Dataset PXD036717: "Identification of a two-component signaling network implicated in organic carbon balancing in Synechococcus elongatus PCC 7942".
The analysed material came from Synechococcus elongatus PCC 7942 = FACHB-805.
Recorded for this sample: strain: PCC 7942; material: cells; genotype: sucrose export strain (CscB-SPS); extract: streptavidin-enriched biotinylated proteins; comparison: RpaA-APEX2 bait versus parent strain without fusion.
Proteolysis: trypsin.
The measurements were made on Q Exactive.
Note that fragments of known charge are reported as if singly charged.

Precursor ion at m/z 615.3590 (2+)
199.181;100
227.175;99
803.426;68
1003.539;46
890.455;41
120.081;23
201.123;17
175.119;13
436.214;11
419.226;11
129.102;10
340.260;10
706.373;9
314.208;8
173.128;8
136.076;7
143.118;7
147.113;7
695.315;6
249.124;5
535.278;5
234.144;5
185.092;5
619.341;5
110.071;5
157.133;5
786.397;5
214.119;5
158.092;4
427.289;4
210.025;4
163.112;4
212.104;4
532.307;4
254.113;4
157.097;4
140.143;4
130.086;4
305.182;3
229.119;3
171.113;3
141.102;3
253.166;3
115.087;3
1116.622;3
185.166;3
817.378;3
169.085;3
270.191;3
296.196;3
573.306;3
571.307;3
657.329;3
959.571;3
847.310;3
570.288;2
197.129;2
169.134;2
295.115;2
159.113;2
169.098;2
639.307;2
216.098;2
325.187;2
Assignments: a2 = 199.18, b2 = 227.18, y8 = 803.43, y10 = 1003.54, y9 = 890.46, int(LS) = 201.12, y4 = 419.23, y1-H2O = 129.10, b3 = 340.26, y7 = 706.37, int(LLS) = 314.21, int(LS-CO) = 173.13, y1 = 147.11, y2 = 234.14, int(SP) = 185.09, y6 = 619.34, y8-NH3 = 786.40, b4 = 427.29, y5 = 532.31, int(SP-CO) = 157.10, y1-NH3 = 130.09, y3 = 305.18, y11 = 1116.62, int(LLS-H2O) = 296.20, int(PSSLNA) = 570.29
Suggested sequence: ILLSPSSLNASK [99%]
PTMs: none
Molecular formula: C54H96N14O18
Calculated mass: 1228.7027 Da
Error: +0.6 ppm
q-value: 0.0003
Protein: Probable cell division inhibitor MinD (Synpcc7942_0220, Q31RR7)
Taxon: Synechococcus elongatus
Observed mass: 1228.703 Da
Residues whose order the peaks leave open: none